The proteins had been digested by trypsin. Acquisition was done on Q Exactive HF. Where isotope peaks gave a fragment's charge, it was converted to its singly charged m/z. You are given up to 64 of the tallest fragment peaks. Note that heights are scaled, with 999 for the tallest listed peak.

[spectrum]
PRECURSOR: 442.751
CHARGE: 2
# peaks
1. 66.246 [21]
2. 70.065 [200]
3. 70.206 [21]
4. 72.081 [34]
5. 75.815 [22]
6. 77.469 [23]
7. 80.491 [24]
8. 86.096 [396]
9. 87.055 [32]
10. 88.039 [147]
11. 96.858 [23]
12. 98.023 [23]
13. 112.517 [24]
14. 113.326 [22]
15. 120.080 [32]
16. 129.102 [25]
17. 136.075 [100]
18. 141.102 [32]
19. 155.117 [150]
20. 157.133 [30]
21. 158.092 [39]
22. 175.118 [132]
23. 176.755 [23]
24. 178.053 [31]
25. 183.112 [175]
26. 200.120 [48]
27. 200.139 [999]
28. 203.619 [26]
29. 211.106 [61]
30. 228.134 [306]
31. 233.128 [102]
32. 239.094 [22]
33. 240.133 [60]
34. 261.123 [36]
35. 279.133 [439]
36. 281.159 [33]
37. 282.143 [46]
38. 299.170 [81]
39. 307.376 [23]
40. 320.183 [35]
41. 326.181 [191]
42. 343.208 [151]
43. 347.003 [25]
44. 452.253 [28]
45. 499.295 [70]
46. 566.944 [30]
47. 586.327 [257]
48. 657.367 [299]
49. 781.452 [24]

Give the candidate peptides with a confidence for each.
NLASGVPAR - high

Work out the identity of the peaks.
imm. P 70.065; imm. V 72.081; imm. L/I 86.096; a(1) 87.055; y(1)-NH3 158.092; y(1) 175.118; a(2) 200.139; b(2)-NH3 211.106; b(2) 228.134; b(3)-H2O 281.159; b(3)-NH3 282.143; b(3) 299.170; y(7)-H2O++ 320.183; y(3)-NH3 326.181; y(3) 343.208; y(5) 499.295; y(6) 586.327; y(7) 657.367

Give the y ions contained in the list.
y1, y3, y5, y6 and y7.

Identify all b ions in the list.
b2 and b3.